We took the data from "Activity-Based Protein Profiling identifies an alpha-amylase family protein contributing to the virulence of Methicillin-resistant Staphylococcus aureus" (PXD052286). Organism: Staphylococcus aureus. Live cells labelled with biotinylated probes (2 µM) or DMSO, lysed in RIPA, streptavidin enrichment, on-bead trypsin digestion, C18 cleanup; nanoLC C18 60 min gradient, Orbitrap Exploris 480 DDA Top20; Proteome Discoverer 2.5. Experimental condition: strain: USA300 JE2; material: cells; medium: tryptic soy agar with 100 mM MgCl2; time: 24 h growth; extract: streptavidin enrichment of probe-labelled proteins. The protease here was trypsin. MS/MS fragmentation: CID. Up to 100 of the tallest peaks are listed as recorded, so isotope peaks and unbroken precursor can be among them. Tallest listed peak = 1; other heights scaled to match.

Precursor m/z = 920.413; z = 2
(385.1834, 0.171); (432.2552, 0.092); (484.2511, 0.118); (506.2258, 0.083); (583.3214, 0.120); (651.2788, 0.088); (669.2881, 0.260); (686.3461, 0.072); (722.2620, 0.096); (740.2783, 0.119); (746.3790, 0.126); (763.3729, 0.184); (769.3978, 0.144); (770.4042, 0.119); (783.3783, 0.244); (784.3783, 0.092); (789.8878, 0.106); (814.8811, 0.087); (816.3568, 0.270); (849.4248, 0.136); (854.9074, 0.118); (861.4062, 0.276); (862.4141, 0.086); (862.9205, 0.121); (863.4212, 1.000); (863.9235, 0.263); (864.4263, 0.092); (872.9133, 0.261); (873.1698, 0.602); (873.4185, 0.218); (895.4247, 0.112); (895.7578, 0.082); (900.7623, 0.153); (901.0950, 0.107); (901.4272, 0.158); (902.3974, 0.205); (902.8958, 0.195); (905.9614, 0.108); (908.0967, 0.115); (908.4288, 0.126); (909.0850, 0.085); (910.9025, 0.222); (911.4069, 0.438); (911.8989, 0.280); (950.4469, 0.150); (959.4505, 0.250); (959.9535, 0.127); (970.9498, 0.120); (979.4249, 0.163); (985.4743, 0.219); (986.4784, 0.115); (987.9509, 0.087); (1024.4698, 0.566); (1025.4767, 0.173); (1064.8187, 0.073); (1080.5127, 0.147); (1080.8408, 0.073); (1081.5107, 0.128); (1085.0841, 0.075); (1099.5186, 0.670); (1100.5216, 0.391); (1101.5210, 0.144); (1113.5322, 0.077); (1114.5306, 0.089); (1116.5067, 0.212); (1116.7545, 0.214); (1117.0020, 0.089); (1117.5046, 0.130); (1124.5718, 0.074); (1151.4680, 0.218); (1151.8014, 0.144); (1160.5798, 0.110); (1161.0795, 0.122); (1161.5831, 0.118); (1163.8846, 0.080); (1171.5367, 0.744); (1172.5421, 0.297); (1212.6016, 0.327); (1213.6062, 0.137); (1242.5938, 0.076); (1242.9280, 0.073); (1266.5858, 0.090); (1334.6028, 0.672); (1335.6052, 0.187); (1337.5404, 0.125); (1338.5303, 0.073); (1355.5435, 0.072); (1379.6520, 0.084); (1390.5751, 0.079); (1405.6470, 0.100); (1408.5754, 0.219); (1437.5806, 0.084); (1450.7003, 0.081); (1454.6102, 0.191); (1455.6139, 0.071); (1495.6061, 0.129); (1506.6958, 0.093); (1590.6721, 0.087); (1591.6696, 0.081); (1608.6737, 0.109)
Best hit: AFDTAYFYDNEASLGR
Confidence: 99%
Other contenders: n/a
Share of listed intensity explained: 31%
Neutral mass: 1838.811 Da
Order not shown by the fragments: A1-D3, N10-E11, G15-R16
Annotation: 432.26 (y4); 506.23 (b5); 651.28 (b6-H2O); 669.29 (b6); 746.38 (y7); 816.36 (b7); 861.41 (y8); 862.41 (y8 M+1); 911.41 (precursor-H2O 2+); 979.42 (b8); 1024.47 (y9); 1025.48 (y9 M+1); 1171.54 (y10); 1172.54 (y10 M+1); 1334.60 (y11); 1335.61 (y11 M+1); 1337.54 (b11); 1390.58 (b12-H2O); 1405.65 (y12); 1408.58 (b12); 1495.61 (b13); 1506.70 (y13); 1590.67 (b14-H2O); 1591.67 (b14-H2O M+1); 1608.67 (b14)